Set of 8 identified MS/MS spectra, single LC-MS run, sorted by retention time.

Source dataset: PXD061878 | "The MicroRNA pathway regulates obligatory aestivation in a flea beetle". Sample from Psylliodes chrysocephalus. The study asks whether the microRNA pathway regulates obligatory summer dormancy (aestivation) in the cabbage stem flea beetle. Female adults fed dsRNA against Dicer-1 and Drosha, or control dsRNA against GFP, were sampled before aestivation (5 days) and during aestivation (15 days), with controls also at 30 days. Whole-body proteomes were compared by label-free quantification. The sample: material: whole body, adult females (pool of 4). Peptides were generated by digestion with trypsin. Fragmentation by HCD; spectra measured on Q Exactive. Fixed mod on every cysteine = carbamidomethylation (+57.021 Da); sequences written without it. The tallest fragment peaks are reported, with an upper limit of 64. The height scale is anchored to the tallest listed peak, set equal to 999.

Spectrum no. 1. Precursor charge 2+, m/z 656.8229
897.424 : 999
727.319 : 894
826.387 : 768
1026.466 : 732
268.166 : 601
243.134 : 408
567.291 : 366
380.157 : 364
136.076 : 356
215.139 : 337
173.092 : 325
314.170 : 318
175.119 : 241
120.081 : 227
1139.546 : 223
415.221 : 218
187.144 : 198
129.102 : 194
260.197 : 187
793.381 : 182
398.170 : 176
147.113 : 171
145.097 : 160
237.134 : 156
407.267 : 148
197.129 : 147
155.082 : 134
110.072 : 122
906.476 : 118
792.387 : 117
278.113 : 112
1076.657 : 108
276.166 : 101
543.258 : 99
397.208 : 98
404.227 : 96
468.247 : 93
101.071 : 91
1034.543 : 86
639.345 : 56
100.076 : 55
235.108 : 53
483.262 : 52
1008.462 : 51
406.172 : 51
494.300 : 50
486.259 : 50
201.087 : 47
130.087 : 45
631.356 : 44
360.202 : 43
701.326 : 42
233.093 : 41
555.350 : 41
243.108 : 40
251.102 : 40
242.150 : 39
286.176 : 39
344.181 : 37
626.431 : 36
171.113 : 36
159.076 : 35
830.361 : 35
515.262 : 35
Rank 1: ATLEAVCYQTR picked at isotope +1 (prob. 99%)
What each peak is:
imm(Q) 101.071
imm(Y) 136.076
a2 145.097
b2-H2O 155.082
int. AV 171.113
b2 173.092
y1 175.119
int. TL-CO 187.144
int. TL-H2O 197.129
int. EA 201.087
int. TL 215.139
int. LE 243.134
b3-H2O 268.166
y2 276.166
b3 286.176
int. LEA 314.170
int. TLE 344.181
b4-H2O 397.208
y3 404.227
b4 415.221
b5-H2O 468.247
b5 486.259
y4 567.291
y5 727.319
y6 826.387
y7 897.424
y8-H2O 1008.462
y8 1026.466
y9 1139.546

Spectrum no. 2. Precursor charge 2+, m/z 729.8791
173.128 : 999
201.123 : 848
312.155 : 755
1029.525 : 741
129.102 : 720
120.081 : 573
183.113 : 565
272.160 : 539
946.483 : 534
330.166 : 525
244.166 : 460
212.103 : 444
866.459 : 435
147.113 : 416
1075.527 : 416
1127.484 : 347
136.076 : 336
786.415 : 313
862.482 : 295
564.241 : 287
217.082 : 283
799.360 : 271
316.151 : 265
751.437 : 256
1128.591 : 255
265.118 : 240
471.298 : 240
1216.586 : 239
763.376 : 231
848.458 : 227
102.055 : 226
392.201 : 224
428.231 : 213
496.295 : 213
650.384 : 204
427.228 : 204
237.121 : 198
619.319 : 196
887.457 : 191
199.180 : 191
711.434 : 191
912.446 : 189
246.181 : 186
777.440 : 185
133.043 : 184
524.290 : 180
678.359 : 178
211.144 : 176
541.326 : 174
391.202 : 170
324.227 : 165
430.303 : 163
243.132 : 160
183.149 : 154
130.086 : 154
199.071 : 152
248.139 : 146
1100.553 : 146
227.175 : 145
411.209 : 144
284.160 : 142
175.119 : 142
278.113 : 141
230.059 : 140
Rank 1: LSEVYDTGYAIVK picked at isotope +1 (prob. 99%)
What each peak is:
imm(E) 102.055
y1-H2O 129.102
y1-NH3 130.086
imm(Y) 136.076
y1 147.113
a2 173.128
b2-H2O 183.113
b2 201.123
y2 246.181
b3-H2O 312.155
int. SEV 316.151
b3 330.166
y4 430.303
y6 650.384
y7 751.437
y8-H2O 848.458
y8 866.459
y9 1029.525
y10 1128.591

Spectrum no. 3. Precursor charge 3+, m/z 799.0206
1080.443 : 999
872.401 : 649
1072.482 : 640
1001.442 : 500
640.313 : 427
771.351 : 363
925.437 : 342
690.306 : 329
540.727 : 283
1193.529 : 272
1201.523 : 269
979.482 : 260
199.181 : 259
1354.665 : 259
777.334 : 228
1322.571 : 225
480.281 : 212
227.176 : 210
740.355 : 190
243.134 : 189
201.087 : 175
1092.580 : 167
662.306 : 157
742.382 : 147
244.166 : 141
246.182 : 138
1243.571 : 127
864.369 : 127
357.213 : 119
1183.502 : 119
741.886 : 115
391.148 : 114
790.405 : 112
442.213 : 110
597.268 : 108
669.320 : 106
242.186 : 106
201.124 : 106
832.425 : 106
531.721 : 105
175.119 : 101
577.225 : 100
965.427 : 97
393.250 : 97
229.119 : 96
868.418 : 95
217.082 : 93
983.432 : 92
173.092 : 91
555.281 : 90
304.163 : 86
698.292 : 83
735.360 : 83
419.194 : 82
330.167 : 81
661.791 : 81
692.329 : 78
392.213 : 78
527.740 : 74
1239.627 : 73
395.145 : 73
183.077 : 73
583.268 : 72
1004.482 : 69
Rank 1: MRECISSTDLEAETMCSFVK picked at isotope +1 (prob. 99%)
What each peak is:
int. EA-CO 173.092
int. EA-H2O 183.077
int. EA 201.087
int. IS 201.124
int. TD 217.082
int. DL 229.119
int. LE 243.134
y2 246.182
int. TDL 330.167
int. SSTD 391.148
y3 393.250
y4 480.281
y9-H2O++ 527.740
b9-H2O++ 531.721
b9++ 540.727
b4 577.225
b10++ 597.268
y5 640.313
b11++ 661.791
b5 690.306
y6 771.351
b6 777.334
b7 864.369
y7 872.401
b8 965.427
y8-H2O 983.432
y8 1001.442
y9 1072.482
b9 1080.443
y10-H2O 1183.502
b10 1193.529
y10 1201.523
b11 1322.571

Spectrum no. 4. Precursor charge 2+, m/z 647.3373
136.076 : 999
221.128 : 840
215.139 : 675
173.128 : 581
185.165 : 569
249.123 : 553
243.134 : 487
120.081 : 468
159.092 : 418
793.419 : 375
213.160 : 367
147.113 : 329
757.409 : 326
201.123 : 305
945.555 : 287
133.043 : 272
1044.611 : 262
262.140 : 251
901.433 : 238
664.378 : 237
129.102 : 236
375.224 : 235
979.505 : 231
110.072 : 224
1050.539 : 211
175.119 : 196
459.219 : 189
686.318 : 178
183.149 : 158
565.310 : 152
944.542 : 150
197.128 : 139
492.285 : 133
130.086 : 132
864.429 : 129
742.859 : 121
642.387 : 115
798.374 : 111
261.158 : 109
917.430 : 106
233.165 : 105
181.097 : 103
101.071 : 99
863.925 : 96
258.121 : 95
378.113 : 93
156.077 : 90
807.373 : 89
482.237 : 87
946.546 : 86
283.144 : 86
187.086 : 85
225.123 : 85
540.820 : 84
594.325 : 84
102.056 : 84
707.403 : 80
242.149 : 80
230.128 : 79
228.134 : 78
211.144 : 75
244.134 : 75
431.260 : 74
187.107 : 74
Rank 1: ELAWEVNYIR picked at isotope +1 (prob. 99%)
What each peak is:
a1 102.056
imm(Y) 136.076
imm(W) 159.092
y1 175.119
a2 215.139
b2-H2O 225.123
b2 243.134
b4-H2O 482.237
y4 565.310
y5 664.378
y6 793.419
y7 979.505
y8 1050.539

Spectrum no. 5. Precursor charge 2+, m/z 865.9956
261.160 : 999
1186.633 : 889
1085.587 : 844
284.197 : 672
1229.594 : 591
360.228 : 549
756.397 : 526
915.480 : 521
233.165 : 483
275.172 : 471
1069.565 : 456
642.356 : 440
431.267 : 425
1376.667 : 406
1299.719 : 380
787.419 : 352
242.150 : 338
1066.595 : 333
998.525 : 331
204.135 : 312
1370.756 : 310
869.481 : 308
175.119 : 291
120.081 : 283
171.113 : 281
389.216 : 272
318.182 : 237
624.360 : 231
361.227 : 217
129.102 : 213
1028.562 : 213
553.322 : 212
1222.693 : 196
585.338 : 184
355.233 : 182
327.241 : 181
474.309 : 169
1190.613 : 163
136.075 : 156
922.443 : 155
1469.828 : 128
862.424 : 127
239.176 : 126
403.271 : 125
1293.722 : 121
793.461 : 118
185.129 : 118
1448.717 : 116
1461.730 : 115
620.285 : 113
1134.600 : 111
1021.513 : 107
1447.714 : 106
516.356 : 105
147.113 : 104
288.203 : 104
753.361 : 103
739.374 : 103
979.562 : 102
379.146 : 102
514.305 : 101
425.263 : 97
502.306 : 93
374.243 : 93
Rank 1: LFVALTGIQYAGAHLR picked at isotope +1 (prob. 99%)
What each peak is:
imm(F) 120.081
imm(Y) 136.075
int. VA 171.113
y1 175.119
int. AL 185.129
a2 233.165
int. IQ 242.150
b2 261.160
int. VAL 284.197
y2 288.203
int. FVA 318.182
b3 360.228
a4 403.271
y3 425.263
b4 431.267
y5 553.322
y6 624.360
y7 787.419
y8 915.480
y9 1028.562
y10 1085.587
y11 1186.633
y12 1299.719
y13 1370.756
y14 1469.828

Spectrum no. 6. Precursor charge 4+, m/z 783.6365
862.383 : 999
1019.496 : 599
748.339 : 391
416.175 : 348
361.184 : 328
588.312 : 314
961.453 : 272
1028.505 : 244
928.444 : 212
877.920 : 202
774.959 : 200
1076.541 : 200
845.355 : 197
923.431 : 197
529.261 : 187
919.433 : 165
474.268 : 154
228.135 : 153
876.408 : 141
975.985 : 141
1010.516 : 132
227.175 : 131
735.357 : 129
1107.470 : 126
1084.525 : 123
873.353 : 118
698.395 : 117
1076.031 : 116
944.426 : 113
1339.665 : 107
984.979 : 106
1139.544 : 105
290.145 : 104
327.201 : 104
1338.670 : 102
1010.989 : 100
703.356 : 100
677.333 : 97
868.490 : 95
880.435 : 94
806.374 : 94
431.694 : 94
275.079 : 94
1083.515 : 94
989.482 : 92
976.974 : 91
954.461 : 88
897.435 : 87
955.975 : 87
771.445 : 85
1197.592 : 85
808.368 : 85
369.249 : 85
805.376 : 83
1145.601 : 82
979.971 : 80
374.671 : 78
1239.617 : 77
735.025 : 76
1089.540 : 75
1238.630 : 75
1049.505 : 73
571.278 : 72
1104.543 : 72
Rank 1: MFHLFEALNGNTHLETLSLVNCNLADR picked at isotope +2 (prob. 99%)
What each peak is:
int. LN 228.135
int. NC 275.079
y2 290.145
int. LVN 327.201
y3 361.184
y6++ 374.671
b3 416.175
y7++ 431.694
y4 474.268
b4 529.261
y5-NH3 571.278
y5 588.312
y6 748.339
b6 805.376
b6 isotope 806.374
y7-NH3 845.355
y7 862.383
b7 876.408
b15++ 877.920
b16-H2O++ 919.433
b16++ 928.444
y8-NH3 944.426
y8 961.453
b17-H2O++ 975.985
y17-NH3++ 976.974
b17++ 984.979
b8 989.482
b18-H2O++ 1019.496
b18++ 1028.505
b19-H2O++ 1076.031
b19-NH3++ 1076.541

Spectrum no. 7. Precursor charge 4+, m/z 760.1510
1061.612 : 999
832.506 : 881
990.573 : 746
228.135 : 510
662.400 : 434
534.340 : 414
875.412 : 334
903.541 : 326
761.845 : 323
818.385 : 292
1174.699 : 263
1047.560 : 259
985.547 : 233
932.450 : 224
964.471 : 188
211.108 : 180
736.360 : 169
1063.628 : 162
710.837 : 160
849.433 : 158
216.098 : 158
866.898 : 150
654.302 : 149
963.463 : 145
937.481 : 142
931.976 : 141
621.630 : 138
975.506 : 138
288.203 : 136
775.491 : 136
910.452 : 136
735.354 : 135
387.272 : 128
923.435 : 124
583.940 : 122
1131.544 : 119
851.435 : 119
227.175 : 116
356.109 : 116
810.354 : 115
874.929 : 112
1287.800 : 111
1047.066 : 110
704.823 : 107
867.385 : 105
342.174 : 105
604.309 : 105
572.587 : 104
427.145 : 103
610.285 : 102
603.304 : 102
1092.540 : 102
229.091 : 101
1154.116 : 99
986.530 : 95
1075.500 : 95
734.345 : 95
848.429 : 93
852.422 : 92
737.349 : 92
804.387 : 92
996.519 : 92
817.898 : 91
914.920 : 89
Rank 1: INNTDTATLTHSEVHDLIASAGLQFVLR picked at isotope +1 (prob. 98%)
What each peak is:
b2-NH3 211.108
int. NT 216.098
int. LI 227.175
b2 228.135
int. NN 229.091
y2 288.203
b3 342.174
y3 387.272
y4 534.340
b16+++ 583.940
b17+++ 621.630
y5 662.400
y6 775.491
b15++ 817.898
y7 832.506
b16-NH3++ 866.898
b16++ 875.412
y8 903.541
b17-NH3++ 923.435
y9 990.573
y18++ 996.519
y19++ 1047.066
y19++ isotope 1047.560
y10 1061.612
b22++ 1131.544
y21++ 1154.116
y11 1174.699
y12 1287.800

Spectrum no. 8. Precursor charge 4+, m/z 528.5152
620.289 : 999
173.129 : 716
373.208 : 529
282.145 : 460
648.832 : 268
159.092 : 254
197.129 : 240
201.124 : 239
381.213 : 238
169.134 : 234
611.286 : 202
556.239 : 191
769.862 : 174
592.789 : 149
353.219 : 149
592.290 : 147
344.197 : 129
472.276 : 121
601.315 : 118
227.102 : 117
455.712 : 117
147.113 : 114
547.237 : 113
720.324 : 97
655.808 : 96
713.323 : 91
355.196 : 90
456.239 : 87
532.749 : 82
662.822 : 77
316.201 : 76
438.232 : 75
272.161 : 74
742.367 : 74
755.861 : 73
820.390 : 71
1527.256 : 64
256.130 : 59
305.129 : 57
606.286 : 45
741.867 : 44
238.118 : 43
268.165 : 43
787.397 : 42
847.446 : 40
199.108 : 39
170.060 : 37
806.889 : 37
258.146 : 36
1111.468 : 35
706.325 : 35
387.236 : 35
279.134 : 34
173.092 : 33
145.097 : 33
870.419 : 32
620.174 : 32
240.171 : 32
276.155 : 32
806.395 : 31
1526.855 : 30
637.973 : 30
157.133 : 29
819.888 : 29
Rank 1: SLATTVLADPGFLWEVPEK with a calcium ion in place of two protons (+37.947 Da); the site is not settled (prob. 90%)
What each peak is:
y1 147.113
imm(W) 159.092
a2 173.129
b2 201.124
y2-H2O 258.146
b3 272.161
y2 276.155
b4-H2O 355.196
b4 373.208
b5-H2O 456.239
y4 472.276
y5 601.315
y12++ 713.323
y13++ 769.862
y6 787.397